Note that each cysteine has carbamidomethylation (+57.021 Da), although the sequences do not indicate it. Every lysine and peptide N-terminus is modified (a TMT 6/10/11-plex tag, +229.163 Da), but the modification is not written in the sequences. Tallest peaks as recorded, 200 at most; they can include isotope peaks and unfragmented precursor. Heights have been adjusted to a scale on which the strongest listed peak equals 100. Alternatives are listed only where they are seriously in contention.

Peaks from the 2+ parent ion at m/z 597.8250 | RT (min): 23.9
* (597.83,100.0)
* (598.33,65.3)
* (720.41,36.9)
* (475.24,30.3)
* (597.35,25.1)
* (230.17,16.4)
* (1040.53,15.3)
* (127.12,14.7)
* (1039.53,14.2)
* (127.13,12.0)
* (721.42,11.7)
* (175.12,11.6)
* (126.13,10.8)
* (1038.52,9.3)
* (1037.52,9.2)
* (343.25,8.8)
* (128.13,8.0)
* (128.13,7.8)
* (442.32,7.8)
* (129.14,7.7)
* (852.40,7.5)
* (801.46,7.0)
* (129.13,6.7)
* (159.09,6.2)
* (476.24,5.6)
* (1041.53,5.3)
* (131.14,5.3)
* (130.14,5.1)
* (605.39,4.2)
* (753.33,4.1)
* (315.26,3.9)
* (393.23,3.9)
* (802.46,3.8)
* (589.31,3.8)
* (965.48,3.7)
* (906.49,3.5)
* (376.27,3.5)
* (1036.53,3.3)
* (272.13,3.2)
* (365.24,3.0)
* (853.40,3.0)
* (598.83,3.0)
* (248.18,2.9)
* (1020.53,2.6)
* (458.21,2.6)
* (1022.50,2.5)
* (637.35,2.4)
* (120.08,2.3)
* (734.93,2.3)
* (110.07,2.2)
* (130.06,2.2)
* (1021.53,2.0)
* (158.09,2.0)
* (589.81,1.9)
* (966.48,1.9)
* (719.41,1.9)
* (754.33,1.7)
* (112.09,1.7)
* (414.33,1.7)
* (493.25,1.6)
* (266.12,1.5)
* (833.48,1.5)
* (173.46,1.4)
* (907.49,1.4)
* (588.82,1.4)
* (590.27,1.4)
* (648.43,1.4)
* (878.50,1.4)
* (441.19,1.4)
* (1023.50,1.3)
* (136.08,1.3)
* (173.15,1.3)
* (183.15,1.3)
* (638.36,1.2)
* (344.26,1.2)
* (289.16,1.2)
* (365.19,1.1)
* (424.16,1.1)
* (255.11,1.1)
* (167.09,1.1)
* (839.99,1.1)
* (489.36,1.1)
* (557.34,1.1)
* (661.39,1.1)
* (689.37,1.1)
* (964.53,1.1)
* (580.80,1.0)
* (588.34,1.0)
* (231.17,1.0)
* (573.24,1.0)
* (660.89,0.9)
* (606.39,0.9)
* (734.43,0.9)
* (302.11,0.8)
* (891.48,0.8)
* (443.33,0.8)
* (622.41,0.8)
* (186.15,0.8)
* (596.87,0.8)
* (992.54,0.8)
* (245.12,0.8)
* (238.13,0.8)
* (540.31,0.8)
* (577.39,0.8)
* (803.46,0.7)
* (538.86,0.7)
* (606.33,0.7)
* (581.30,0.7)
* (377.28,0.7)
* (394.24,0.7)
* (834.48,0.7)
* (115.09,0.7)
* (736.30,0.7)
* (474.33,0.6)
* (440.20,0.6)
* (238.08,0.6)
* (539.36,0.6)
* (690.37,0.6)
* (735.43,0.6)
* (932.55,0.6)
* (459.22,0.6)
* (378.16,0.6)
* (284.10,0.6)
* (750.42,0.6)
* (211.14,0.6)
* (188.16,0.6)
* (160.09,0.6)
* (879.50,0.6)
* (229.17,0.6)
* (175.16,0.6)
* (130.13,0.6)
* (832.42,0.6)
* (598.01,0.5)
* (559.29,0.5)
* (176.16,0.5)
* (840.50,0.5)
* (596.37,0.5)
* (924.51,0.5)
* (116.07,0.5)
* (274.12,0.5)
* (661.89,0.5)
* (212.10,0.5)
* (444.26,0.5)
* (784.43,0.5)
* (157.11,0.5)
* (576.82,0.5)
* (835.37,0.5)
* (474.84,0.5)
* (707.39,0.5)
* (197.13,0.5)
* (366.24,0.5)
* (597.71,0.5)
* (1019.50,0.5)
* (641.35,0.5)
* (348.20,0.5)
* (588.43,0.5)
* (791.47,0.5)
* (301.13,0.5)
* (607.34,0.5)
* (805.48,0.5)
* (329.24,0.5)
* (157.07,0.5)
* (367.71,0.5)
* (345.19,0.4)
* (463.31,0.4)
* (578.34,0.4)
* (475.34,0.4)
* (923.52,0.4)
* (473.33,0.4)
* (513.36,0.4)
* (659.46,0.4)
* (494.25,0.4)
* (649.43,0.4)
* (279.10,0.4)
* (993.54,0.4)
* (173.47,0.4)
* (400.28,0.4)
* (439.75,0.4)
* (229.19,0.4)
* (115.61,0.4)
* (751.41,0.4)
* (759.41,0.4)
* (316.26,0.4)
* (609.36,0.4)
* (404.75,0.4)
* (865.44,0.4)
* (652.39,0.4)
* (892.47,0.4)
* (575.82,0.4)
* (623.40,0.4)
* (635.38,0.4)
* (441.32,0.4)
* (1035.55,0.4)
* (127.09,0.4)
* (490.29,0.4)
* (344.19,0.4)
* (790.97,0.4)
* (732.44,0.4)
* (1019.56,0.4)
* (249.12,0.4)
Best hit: LVYDWNR
How sure: 99%
Formula: C53[13C]4H84N13[15N]O14
Error: -3.5 ppm
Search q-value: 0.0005
Protein match: Alpha-1,4 glucan phosphorylase (CTHT_0039120, G0S3W5)
Position in protein: 114-120
Organism: Chaetomium thermophilum
Observed mass: 1193.635 Da
Annotation:
597.83: precursor^2
598.33: precursor^2 isotope
720.41: b4
475.24: y3
230.17: tag ion
127.12: reporter ion
127.13: reporter ion
721.42: b4 isotope
175.12: y1
126.13: reporter ion
343.25: b1
128.13: reporter ion
128.13: reporter ion
442.32: b2
129.14: reporter ion
852.40: y6
129.13: reporter ion
159.09: Imm-W
476.24: y3 isotope
131.14: reporter ion
130.14: reporter ion
605.39: b3
753.33: y5
315.26: a1
589.31: precursor-17^2
906.49: b5
272.13: y2-17
853.40: y6 isotope
598.83: precursor^2 2nd isotope
1020.53: b6
458.21: y3-17
1021.53: b6 isotope
158.09: y1-17
589.81: precursor-17^2 isotope
754.33: y5 isotope
112.09: Imm-R-17
414.33: a2
907.49: b5 isotope
588.82: precursor-18^2
590.27: y4
878.50: a5
136.08: Imm-Y
344.26: b1 isotope
289.16: y2
231.17: tag ion isotope
573.24: y4-17
606.39: b3 isotope
302.11: int(DW)
443.33: b2 isotope
992.54: a6
577.39: a3
736.30: y5-17
459.22: y3-17 isotope
378.16: int(VYD)
160.09: Imm-W isotope
879.50: a5 isotope
130.13: reporter ion
274.12: int(DW-28)
157.11: y1-18
835.37: y6-17
301.13: int(WN)
279.10: int(YD)
993.54: a6 isotope
316.26: a1 isotope
Likely co-fragmented peptide: YPFPVVSR (2+), giving b2 490.29, y5 557.34, b3 637.35, y7 801.46, b5 833.48, b6 932.55

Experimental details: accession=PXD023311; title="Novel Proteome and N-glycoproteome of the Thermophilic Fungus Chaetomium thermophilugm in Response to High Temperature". The origin of the sample is Thermochaetoides thermophila. Sample conditions: strain: CGMCC 3.17990; material: mycelium; medium: CCM medium; time: 3 days growth; temperature: 30, 50 and 55 °C mixed in one TMT set; fraction: 16. Peptides were produced with trypsin as the protease. Measured on Q Exactive Plus (HCD).